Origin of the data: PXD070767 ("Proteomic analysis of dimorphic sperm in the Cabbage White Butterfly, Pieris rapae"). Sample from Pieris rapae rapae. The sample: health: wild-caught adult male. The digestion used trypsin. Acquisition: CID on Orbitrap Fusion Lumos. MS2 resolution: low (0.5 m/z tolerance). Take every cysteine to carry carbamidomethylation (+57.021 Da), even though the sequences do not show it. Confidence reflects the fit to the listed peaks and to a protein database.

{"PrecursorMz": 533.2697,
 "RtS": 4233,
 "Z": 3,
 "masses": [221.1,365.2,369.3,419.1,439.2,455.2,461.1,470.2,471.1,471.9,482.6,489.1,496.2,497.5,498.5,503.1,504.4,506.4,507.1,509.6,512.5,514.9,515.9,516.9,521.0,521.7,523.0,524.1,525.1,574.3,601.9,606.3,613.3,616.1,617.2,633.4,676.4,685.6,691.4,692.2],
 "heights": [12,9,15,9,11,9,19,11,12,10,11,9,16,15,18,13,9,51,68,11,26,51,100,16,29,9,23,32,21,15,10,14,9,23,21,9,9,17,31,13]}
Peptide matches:
* DLQYSQAAFISQAR (90%)
Mods: none
Calculated mass: 1596.7896 Da
Precursor mass error: -1.5 ppm
Matched intensity: 10%
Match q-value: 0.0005
Fragment annotation: 461.1 (y(4)), 574.3 (y(5)), 496.2 (y(9)(2+)), 685.6 (y(12)(2+)), 439.2 (b(8)(2+))